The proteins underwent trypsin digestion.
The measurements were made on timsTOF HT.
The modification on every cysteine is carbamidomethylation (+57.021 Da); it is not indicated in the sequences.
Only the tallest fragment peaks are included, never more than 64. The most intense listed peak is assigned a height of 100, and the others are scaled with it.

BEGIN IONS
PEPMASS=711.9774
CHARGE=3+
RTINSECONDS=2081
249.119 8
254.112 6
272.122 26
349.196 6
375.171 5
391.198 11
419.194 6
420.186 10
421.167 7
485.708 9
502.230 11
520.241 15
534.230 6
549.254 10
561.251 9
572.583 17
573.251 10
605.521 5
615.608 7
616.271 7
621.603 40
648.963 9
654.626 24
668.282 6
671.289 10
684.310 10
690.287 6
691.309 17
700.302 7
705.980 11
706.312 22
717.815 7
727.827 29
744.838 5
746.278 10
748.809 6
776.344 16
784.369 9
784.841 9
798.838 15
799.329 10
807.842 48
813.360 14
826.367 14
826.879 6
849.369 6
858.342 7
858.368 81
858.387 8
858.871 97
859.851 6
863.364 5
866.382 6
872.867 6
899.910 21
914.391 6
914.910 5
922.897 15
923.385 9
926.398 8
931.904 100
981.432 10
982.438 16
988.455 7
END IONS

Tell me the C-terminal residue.
Threonine (T)

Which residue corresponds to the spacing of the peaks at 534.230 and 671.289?
A gap of 137.059 fits histidine (H), residue mass 137.059.

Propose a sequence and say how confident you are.
1) GDVFTCSVM(ox)HEALHNHYT 0.98

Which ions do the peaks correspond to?
931.904 y15²⁺
858.871 y14²⁺ isotope
858.368 y14²⁺
807.842 y13²⁺
621.603 y15³⁺
727.827 y12²⁺
272.122 b3
654.626 y16³⁺
706.312 prec-NH3³⁺
922.897 y15-H2O²⁺
520.241 b5
798.838 y13-H2O²⁺
826.367 y14-CH4SO²⁺
391.198 a4
705.980 prec-H2O³⁺
502.230 b5-H2O
981.432 y16²⁺
420.186 y3
684.310 y11²⁺
671.289 y5
799.329 y13-NH3²⁺
561.251 y9²⁺
784.369 y6
923.385 y15-NH3²⁺
926.398 b16²⁺
419.194 b4
534.230 y4
866.382 b8
254.112 b3-H2O
849.369 b15-NH3²⁺